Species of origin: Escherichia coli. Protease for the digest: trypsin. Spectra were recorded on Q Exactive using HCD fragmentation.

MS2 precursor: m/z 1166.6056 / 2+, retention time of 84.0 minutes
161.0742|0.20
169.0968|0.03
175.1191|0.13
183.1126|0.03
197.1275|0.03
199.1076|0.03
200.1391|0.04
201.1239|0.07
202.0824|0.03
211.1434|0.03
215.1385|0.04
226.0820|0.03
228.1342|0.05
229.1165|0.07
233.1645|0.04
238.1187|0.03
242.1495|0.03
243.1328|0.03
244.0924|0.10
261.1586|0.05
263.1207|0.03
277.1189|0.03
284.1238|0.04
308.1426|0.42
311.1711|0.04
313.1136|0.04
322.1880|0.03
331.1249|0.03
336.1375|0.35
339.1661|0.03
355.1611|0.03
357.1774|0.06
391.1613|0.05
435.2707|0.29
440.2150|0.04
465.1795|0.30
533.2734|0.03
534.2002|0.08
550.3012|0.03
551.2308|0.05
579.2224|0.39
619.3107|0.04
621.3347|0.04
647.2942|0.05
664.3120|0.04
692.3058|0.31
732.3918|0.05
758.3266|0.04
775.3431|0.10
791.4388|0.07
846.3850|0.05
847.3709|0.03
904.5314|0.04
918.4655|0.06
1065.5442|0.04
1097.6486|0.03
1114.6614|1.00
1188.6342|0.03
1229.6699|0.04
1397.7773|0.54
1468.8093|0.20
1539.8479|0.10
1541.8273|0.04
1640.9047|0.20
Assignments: 175.1191 (y1 +R) | 322.1880 (y2 +F) | 435.2707 (y3 +L) | 550.3012 (y4 +D) | 621.3347 (y5 +A) | 791.4388 (y7 +GL) | 904.5314 (y8 +L) | 1114.6614 (y10 +PI) | 1397.7773 (y13 +PAD) | 1468.8093 (y14 +A) | 1539.8479 (y15 +A) | 1640.9047 (y16 +T) | 336.1375 (b2 +[Carbamidomethyl]-MF) | 465.1795 (b3 +E) | 579.2224 (b4 +N) | 692.3058 (b5 +I) | 533.2734 (y4-NH3) | 775.3431 (b6-H2O) | 846.3850 (b7-H2O) | 847.3709 (b7-NH3) | 161.0742 (a1) | 308.1426 (a2) | 551.2308 (a4) | 664.3120 (a5) | 169.0968 (int. AP) | 197.1275 (int. IT-H2O) | 200.1391 (int. NI-CO) | 201.1239 (int. DL-CO) | 211.1434 (int. PI) | 215.1385 (int. IT) | 226.0820 (int. EN-H2O) | 228.1342 (int. NI) | 229.1165 (int. DL) | 233.1645 (int. LF-CO) | 242.1495 (int. GLA) | 244.0924 (int. EN) | 261.1586 (int. LF) | 277.1189 (int. FE) | 284.1238 (int. PAD) | 311.1711 (int. AAPA) | 339.1661 (int. ENI-H2O) | 355.1611 (int. APAD) | 357.1774 (int. ENI) | 391.1613 (int. FEN)
Candidate peptides: {"[Carbamidomethyl]-MFENITAAPADPILGLADLFR": "75%"}
Precursor neutral mass: 2331.197 Da